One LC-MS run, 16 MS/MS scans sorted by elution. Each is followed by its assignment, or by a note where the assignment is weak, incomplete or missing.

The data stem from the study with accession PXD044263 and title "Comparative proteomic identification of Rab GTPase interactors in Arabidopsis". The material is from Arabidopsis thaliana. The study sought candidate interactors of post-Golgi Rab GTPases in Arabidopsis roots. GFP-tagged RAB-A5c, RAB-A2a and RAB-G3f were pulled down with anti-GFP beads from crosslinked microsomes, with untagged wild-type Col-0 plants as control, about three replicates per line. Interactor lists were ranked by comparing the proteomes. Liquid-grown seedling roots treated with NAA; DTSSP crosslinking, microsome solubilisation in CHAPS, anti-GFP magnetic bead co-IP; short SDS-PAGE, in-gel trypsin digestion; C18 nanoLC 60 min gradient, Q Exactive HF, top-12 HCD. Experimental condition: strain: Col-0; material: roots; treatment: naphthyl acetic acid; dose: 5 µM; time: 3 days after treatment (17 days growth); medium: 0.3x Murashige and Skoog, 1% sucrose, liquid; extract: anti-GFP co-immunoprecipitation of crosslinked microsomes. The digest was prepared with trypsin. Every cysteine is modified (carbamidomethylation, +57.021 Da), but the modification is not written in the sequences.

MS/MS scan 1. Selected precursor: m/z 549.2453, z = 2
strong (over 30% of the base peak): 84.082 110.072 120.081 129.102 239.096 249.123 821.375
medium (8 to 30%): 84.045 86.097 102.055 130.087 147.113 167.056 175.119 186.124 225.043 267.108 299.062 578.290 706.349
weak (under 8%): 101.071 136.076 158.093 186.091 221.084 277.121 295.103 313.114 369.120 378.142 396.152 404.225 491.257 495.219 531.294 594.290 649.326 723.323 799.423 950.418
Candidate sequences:
#1 FEDGASSAGTR (confidence 0.99)
Chemical formula: C44H68N14O19; Cleavages seen: 8 of 10; From protein: Ethanolamine-phosphate cytidylyltransferase (PECT1, Q9ZVI9); Order taken from the database: A8-T10
Peak labels:
Imm-E-H2O: 84.05
Imm-E: 102.06
Imm-F: 120.08
y1-NH3: 158.09
y1: 175.12
a2: 249.12
b2: 277.12
y4: 404.23
y5: 491.26
y6: 578.29
y7: 649.33
y8: 706.35
y9: 821.38
y10: 950.42

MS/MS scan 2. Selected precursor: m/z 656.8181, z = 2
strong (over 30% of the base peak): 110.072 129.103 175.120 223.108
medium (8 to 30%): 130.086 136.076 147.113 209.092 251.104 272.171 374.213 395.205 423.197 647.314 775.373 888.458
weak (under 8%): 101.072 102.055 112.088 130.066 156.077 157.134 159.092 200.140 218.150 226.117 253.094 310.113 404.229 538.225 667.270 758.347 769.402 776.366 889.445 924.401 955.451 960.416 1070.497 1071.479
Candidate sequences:
#1 NKDADHVEWAK (confidence 0.99)
Chemical formula: C57H85N17O19; Cleavages seen: 6 of 10; Order taken from the database: N1-K2, A4-D5, H6-E8
Peak labels:
Imm-E: 102.06
Imm-H: 110.07
y1-H2O: 129.10
y1-NH3: 130.09
y1: 147.11
Imm-W: 159.09
y2-H2O: 200.14
y2: 218.15
b2-NH3: 226.12
y3: 404.23
int ADHV: 423.20
y6: 769.40
y8: 955.45
y9: 1070.50

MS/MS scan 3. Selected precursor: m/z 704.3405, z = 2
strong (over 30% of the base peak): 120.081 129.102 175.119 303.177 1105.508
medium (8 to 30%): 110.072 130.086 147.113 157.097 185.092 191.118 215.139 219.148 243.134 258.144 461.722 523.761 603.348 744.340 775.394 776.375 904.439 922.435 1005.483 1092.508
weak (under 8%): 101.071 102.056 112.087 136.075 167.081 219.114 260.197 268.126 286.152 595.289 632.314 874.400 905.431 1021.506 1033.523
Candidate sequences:
#1 FAPSTEGDSQQLK (confidence 0.99)
Chemical formula: C60H94N16O23; Cleavages seen: 8 of 12; From protein: Putative E3 ubiquitin-protein ligase XBAT35 (XBAT35, Q4FE47); Order taken from the database: F1-A2, G7-D8, S9-Q11
Peak labels:
Imm-Q: 101.07
Imm-E: 102.06
Imm-F: 120.08
y1-H2O: 129.10
y1-NH3: 130.09
y1: 147.11
a2: 191.12
b2: 219.11
y2: 260.20
y11²⁺: 595.29
y5: 603.35
y7: 775.39
y8: 904.44
y9: 1005.48
y10: 1092.51

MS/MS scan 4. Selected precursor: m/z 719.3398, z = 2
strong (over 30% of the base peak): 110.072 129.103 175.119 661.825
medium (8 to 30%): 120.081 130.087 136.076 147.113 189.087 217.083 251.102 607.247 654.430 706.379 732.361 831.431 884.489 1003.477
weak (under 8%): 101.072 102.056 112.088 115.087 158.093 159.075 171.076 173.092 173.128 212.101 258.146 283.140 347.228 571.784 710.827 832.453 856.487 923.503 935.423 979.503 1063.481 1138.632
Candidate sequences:
#1 DYRGDVSAAQAER (confidence 0.99)
Chemical formula: C58H92N20O23; Cleavages seen: 7 of 12; Order taken from the database: Y2-R3, G4-D5, S7-A9, A11-E12
Peak labels:
Imm-Q: 101.07
Imm-E: 102.06
Imm-R-NH3: 112.09
Imm-Y: 136.08
y1-NH3: 158.09
int SA: 159.08
y1: 175.12
a2: 251.10
int VSA: 258.15
y11-NH3²⁺: 571.78
b5: 607.25
y12²⁺: 661.83
prec-NH3²⁺: 710.83
y7: 732.36
y8: 831.43
b9: 935.42
y10: 1003.48
b10: 1063.48

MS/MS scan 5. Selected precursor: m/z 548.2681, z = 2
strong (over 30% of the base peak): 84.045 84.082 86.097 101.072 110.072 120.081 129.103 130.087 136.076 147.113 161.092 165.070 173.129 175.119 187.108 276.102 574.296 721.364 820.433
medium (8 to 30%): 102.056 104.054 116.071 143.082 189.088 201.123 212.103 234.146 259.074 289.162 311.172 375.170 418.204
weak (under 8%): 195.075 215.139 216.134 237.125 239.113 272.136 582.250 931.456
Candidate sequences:
#1 M(ox)QVFGVENR (confidence 0.99)
Chemical formula: C46H74N14O15S; Cleavages seen: 6 of 8; Order taken from the database: M1-Q2, G5-V6
Peak labels:
Imm-E-H2O: 84.05
Imm-Q: 101.07
Imm-E: 102.06
Imm-M: 104.05
Imm-F: 120.08
y1: 175.12
b2-CH4SO: 212.10
b2-NH3: 259.07
y2-NH3: 272.14
b2: 276.10
y2: 289.16
b3-CH4SO: 311.17
b3: 375.17
y3: 418.20
y5: 574.30
y6: 721.36
y7: 820.43
y8-NH3: 931.46

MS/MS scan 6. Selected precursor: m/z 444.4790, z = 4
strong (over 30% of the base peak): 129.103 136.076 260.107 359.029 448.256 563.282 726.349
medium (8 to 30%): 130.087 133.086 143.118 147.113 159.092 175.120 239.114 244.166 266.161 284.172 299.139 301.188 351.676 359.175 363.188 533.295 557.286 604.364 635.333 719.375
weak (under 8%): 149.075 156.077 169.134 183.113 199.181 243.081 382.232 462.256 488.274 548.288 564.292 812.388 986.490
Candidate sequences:
#1 MQVFGVENRDTLTHK (confidence 0.90)
Chemical formula: C76H123N23O24S; Cleavages seen: 6 of 14; Order taken from the database: M1-Q2, G5-V6, E7-T13
Peak labels:
y1-H2O: 129.10
y1-NH3: 130.09
y1: 147.11
b2-NH3: 243.08
b2: 260.11
y2-H2O: 266.16
y2: 284.17
b3: 359.18
y9²⁺: 557.29
y11²⁺: 635.33
Another precursor seems to contribute: YYDFGPK, 2+, precursor 445.21. Ions: y2 244.17, y3 301.19, y4 448.26, y5 563.28, y6 726.35

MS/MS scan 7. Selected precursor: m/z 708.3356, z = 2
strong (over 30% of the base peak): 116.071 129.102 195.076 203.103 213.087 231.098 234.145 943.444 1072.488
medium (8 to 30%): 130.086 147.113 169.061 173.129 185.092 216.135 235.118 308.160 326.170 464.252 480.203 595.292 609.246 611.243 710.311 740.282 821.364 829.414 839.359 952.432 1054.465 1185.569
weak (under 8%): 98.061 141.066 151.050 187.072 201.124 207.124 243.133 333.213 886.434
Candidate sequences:
#1 KYATMASEHSYK (confidence 0.90)
Chemical formula: C62H94N16O20S; Cleavages seen: 3 of 11; Order taken from the database: K1-T4, A6-Y11
Peak labels:
y1-H2O: 129.10
y1-NH3: 130.09
y1: 147.11
b4: 464.25
b5: 595.29
y7: 821.36
y8: 952.43

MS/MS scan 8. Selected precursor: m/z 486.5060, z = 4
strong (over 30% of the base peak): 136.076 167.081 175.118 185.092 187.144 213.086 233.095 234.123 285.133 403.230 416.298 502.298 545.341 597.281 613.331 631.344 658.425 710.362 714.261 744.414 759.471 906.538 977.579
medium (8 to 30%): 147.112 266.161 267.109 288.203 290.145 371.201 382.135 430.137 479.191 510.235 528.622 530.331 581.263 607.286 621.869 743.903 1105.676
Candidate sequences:
#1 EMVPDEHKAFTLELRK (confidence 0.99)
Chemical formula: C86H139N23O26S; Cleavages seen: 11 of 15; Order taken from the database: E1-V3, D5-E6, L14-R15
Peak labels:
y1: 147.11
a2: 233.10
int DEH: 382.14
y3: 416.30
int PDEH: 479.19
b9-H2O²⁺: 510.24
y13³⁺: 528.62
y4: 545.34
int PDEHK: 607.29
y10²⁺: 621.87
y5: 658.43
y12²⁺: 743.90
y6: 759.47
y7: 906.54
y8: 977.58
y9: 1105.68

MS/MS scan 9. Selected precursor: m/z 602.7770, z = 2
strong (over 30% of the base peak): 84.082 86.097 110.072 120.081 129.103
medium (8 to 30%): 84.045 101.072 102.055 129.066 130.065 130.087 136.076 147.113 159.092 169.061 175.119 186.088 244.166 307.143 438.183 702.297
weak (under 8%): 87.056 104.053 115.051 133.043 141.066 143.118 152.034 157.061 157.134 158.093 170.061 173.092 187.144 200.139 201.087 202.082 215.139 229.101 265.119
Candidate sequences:
#1 GQFGITYMCK (confidence 0.99)
Chemical formula: C53H81N13O15S2; Cleavages seen: 5 of 9; Order taken from the database: G1-Q2, F3-I5, T6-Y7
Peak labels:
Imm-Q-NH3: 84.05
Imm-K-NH3: 84.08
Imm-L/I: 86.10
Imm-Q: 101.07
Imm-M: 104.05
Imm-F: 120.08
y1-H2O: 129.10
y1-NH3: 130.09
Imm-C(cam): 133.04
Imm-Y: 136.08
y1: 147.11
a2: 158.09
b2-NH3: 169.06
b2: 186.09
int IT-CO: 187.14
int IT: 215.14
int TY: 265.12
y2: 307.14
y3: 438.18
y5: 702.30

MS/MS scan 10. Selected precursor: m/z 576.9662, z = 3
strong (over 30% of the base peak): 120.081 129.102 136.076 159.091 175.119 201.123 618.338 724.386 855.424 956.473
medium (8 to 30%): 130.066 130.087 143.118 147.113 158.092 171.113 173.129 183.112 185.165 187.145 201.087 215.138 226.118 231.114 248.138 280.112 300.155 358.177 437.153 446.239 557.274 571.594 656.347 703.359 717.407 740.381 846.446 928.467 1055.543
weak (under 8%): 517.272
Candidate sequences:
#1 QFVAEVVTMGNLQHR (confidence 0.45)
#2 QFVAEVVTMGNIQHR (confidence 0.45)
I/L variants: identical fragment masses.
Peak labels, assuming the first:
Imm-F: 120.08
int VA-CO: 143.12
y1-NH3: 158.09
int VA: 171.11
int VT-CO: 173.13
y1: 175.12
int VT-H2O: 183.11
int AE: 201.09
int VT: 201.12
a2: 248.14
int VAE: 300.16
b3-NH3: 358.18
b4: 446.24
b5-H2O: 557.27
b6-H2O: 656.35
y6: 724.39
y7: 855.42
y8: 956.47
y9: 1055.54

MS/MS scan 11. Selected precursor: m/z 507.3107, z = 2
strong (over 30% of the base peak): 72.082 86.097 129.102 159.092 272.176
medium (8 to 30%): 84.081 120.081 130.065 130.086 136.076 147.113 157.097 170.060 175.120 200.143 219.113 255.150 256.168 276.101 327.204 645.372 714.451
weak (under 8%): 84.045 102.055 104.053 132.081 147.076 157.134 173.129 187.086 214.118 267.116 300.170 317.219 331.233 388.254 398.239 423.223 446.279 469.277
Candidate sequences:
#1 WLAAAIAAVK (confidence 0.90)
Chemical formula: C49H80N12O11; Cleavages seen: 4 of 9; Order taken from the database: W1-L2, A3-I6, A8-V9
Peak labels:
Imm-V: 72.08
Imm-K-NH3: 84.08
Imm-L/I: 86.10
y1-H2O: 129.10
y1-NH3: 130.09
y1: 147.11
Imm-W: 159.09
int AAA: 214.12
int LAA: 256.17
a2: 272.18
b2: 300.17
y3: 317.22
int LAAA: 327.20
y4: 388.25
y8: 714.45

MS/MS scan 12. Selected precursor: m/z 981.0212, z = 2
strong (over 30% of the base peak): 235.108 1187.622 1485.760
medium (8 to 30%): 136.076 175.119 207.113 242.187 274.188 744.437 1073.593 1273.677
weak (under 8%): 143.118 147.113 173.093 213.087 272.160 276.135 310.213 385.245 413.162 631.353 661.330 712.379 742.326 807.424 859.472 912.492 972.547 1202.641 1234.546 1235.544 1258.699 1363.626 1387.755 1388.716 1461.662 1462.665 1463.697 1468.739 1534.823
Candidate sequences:
#1 YALKPDAETLDIVNTAAR (confidence 0.99)
Chemical formula: C86H141N23O29; Cleavages seen: 12 of 17; From protein: (thale cress) hypothetical protein (At3g17020, A0A384KJY5); Order taken from the database: Y1-A2, V13-A17
Peak labels:
Imm-Y: 136.08
int TA: 173.09
y1: 175.12
a2: 207.11
int PD: 213.09
b2: 235.11
int LK: 242.19
y6: 631.35
y7: 744.44
y15²⁺: 807.42
y8: 859.47
y9: 972.55
y10: 1073.59
y11: 1202.64
y12: 1273.68
y13: 1388.72
y14-NH3: 1468.74
y14: 1485.76

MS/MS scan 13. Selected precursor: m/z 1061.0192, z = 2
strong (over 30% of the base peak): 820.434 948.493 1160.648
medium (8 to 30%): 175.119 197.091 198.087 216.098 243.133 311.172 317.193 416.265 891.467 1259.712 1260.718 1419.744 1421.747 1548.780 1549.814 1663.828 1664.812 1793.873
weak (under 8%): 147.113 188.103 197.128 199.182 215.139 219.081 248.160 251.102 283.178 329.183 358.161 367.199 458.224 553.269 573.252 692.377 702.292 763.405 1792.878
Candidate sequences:
#1 NTLEDECVVLGAGAFEVAAR (confidence 0.50)
#2 NTIEDECVVLGAGAFEVAAR (confidence 0.50)
I/L variants: identical fragment masses.
Peak labels, assuming the first:
y1: 175.12
a2: 188.10
int TL-H2O: 197.13
b2-H2O: 198.09
int TL: 215.14
b2: 216.10
int LE: 243.13
b3-H2O: 311.17
y3: 317.19
b3: 329.18
int LED: 358.16
y4: 416.27
b4: 458.22
b5: 573.25
y6: 692.38
b6: 702.29
y7: 763.41
y8: 820.43
y9: 891.47
y10: 948.49
y12: 1160.65
y13: 1259.71
y13+i: 1260.72
y14: 1419.74
y15: 1548.78
y16: 1663.83
y17: 1792.88

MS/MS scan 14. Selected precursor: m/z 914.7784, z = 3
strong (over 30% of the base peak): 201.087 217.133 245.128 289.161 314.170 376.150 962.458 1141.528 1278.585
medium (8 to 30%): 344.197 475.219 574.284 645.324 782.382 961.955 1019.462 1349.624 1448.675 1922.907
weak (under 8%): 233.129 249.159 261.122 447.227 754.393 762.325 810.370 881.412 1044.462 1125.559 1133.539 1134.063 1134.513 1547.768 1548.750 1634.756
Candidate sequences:
#1 AELYPFVPYDVVAHPYASGVYDNR (confidence 0.99)
Chemical formula: C129H180N30O37; Cleavages seen: 14 of 23; Order taken from the database: A1-E2, F6-V7, P8-D10, S18-D22, N23-R24
Peak labels:
b2: 201.09
int PF-CO: 217.13
int YP-CO: 233.13
int PF: 245.13
int YP: 261.12
y2: 289.16
b3: 314.17
int PFV: 344.20
int PYD: 376.15
int VPYD: 475.22
b5: 574.28
int PYDVVA: 645.32
y7: 810.37
y8: 881.41
y17²⁺: 961.96
y17²⁺+i: 962.46
y9: 1044.46
y20²⁺: 1133.54
y10: 1141.53
y11: 1278.59
y12: 1349.62
y13: 1448.68
y14: 1547.77
y17: 1922.91

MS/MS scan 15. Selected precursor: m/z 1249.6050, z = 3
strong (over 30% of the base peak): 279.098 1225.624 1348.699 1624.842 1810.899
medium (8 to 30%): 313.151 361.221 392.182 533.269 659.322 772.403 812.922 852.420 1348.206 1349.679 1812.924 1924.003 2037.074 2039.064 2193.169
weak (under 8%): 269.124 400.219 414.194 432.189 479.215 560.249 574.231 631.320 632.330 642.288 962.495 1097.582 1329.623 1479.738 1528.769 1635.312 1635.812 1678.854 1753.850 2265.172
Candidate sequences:
#1 DYISPTNTCPGNYAGVILGEPSSKPYLGYVGDVSR (confidence 0.90)
Chemical formula: C166H252N42O55S; Cleavages seen: 14 of 34; Order taken from the database: D1-Y2, P5-C9, P10-A14, G15-V16, G19-E20, P21-K24, P25-L27, G28-Y29, G31-D32, V33-R35
Peak labels:
int PGN: 269.12
b2: 279.10
int PTN: 313.15
y3: 361.22
b3: 392.18
int PSSK: 400.22
int PGNY: 432.19
b4: 479.22
y5: 533.27
int PGNYAG: 560.25
int PTNTC: 574.23
y6: 632.33
y15²⁺: 812.92
y8: 852.42
y18²⁺: 962.50
y11: 1225.62
y26²⁺: 1348.21
y26²⁺+i: 1348.70
y15: 1624.84
y17: 1810.90
y18: 1924.00
y19: 2037.07
y21: 2193.17

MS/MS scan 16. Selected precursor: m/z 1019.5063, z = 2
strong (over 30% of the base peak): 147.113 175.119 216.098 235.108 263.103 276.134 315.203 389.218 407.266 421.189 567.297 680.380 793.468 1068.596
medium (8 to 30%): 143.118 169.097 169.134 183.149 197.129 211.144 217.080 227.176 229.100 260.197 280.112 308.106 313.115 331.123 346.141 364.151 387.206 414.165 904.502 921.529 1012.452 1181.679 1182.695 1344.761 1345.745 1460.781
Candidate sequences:
#1 FDTNTDYLFQLLCFLK (confidence 0.99)
Chemical formula: C96H140N20O27S; Cleavages seen: 11 of 15; From protein: NADH dehydrogenase [ubiquinone] iron-sulfur protein 3 (NAD9, Q95748); Order taken from the database: F1-D2, N4-Y7
Peak labels:
y1: 147.11
int TN: 216.10
int DT: 217.08
int LL: 227.18
a2: 235.11
y2: 260.20
b2: 263.10
int FQ: 276.13
int CF-CO: 280.11
int CF: 308.11
int DTN-H2O: 313.12
int DTN: 331.12
b3-H2O: 346.14
b3: 364.15
int LLC: 387.21
int LFQ: 389.22
y3: 407.27
int LCF: 421.19
y4: 567.30
y5: 680.38
y6: 793.47
y7-NH3: 904.50
y7: 921.53
y8: 1068.60
y9: 1181.68